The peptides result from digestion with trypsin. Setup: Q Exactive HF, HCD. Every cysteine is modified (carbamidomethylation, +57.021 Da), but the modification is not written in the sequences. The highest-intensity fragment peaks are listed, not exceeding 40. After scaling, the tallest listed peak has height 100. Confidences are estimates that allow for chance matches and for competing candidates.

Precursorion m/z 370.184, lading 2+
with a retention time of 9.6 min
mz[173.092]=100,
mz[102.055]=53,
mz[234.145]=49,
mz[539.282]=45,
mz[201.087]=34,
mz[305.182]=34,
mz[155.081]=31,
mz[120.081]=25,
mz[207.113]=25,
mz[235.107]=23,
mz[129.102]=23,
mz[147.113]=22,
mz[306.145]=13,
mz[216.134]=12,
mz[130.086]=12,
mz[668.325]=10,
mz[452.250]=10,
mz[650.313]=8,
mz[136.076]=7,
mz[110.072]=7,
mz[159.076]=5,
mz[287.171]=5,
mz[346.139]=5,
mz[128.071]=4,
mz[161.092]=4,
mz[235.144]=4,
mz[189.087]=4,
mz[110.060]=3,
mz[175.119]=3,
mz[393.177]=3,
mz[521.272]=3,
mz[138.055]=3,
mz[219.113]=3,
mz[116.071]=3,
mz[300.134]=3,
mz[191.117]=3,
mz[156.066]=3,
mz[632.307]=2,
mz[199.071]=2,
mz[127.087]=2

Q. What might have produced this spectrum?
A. AESFASK
Reliability: almost certain

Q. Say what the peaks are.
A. E immonium at 102.055, F immonium at 120.081, y(1)-H2O at 129.102, y(1)-NH3 at 130.086, y(1) at 147.113, internal-AS at 159.076, a(2) at 173.092, internal-FA-CO at 191.117, b(2) at 201.087, internal-SF-CO at 207.113, y(2)-H2O at 216.134, internal-FA at 219.113, y(2) at 234.145, internal-SF at 235.107, y(3)-H2O at 287.171, y(3) at 305.182, internal-SFA at 306.145, internal-SFAS at 393.177, y(4) at 452.250, y(5)-H2O at 521.272, y(5) at 539.282, y(6)-H2O at 650.313, y(6) at 668.325

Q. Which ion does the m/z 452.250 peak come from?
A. The m/z 452.250 peak is y(4), meaning the last 4 residues (FASK), charge 1+.

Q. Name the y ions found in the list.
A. y1, y2, y3, y4, y5 and y6.

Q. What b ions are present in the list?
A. b2.